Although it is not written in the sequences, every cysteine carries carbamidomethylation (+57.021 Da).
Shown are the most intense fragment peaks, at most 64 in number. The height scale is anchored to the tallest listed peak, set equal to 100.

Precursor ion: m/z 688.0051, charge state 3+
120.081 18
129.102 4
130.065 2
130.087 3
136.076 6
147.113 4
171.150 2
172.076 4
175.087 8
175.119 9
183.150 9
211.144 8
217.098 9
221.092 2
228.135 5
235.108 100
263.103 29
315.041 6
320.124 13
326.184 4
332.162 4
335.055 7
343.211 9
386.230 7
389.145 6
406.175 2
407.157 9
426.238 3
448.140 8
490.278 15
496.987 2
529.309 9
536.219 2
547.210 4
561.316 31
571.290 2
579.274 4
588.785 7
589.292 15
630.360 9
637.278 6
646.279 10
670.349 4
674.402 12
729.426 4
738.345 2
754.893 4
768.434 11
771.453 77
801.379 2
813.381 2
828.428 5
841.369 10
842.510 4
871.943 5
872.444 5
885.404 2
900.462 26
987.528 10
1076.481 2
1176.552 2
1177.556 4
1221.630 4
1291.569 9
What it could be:
* DFGSFMRPHSEPLAFPAR (99%)
Chemical formula: C94H136N26O25S
Error: +2.1 ppm
Explained intensity: 73%
Backbone bonds with an ion: 12 of 17
Measured neutral mass: 2060.993 Da
Order not shown by the fragments: D1-F2, M6-R7, P8-H9, S10-E11, P16-A17
Marked peaks:
  235.108 a2
  771.453 y7
  561.316 y5
  263.103 b2
  900.462 y16(2+)
  120.081 imm F
  490.278 y4
  320.124 b3
  674.402 y6
  987.528 y9
  646.279 b11(2+)
  841.369 b7
  343.211 y3
  175.119 y1
  183.150 int PL-CO
  407.157 b4
  1291.569 b11
  211.144 int PL
  386.230 y7(2+)
  389.145 b4-H2O
  637.278 b11-H2O(2+)
  872.444 y15(2+) iso1
  828.428 y14(2+)
  871.943 y15(2+)
  754.893 y13(2+)
  326.184 y3-NH3
  1221.630 y11
  536.219 b5-H2O

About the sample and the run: Sample organism: Homo sapiens. Fragmentation mode: HCD.